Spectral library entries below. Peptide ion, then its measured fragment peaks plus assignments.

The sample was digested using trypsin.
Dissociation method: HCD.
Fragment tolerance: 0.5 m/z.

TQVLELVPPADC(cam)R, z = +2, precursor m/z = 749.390
129.04 ... 35
175.06 ... 36 <y1>
185.10 ... 42
195.04 ... 57
202.10 ... 26 <a2>
209.94 ... 28
211.97 ... 38 <b2-H2O>
213.06 ... 74 <b2-NH3>
228.04 ... 27
230.02 ... 476 <b2>
230.97 ... 29
243.11 ... 94
284.11 ... 40
294.07 ... 21
311.13 ... 38 <b3-H2O>
312.08 ... 24
329.12 ... 210 <b3>
335.15 ... 529 <y2>
336.07 ... 53
341.21 ... 25
342.12 ... 61
343.19 ... 27
356.10 ... 32
381.17 ... 38
407.07 ... 22
414.15 ... 28 <a4>
424.17 ... 23 <b4-H2O>
425.06 ... 25
440.09 ... 22
442.23 ... 62 <b4>
455.18 ... 45
457.09 ... 21
458.10 ... 29
470.21 ... 27
541.14 ... 29
553.23 ... 42 <b5-H2O>
554.18 ... 26
558.16 ... 41
559.11 ... 54
571.22 ... 68 <b5>
585.32 ... 28 <y10++>
618.16 ... 43 <y5>
624.25 ... 50
655.23 ... 82
666.29 ... 21 <b6-H2O>
667.23 ... 31 <b6-NH3>
684.36 ... 32 <b6>
697.29 ... 54 <y6-H2O>
698.26 ... 132 <y6-NH3>
699.29 ... 28 <y6-NH3 isotope>
715.28 ... 999 <y6>
716.24 ... 249 <y6 isotope>
717.17 ... 54
718.13 ... 20
814.34 ... 234 <y7>
815.32 ... 76 <y7 isotope>
927.44 ... 199 <y8>
928.37 ... 68 <y8 isotope>
1056.50 ... 161 <y9>
1057.39 ... 45 <y9 isotope>
1169.52 ... 205 <y10>
1170.51 ... 83 <y10 isotope>
1268.57 ... 90 <y11>
1269.63 ... 46 <y11 isotope>
Estimated confidence: 0.99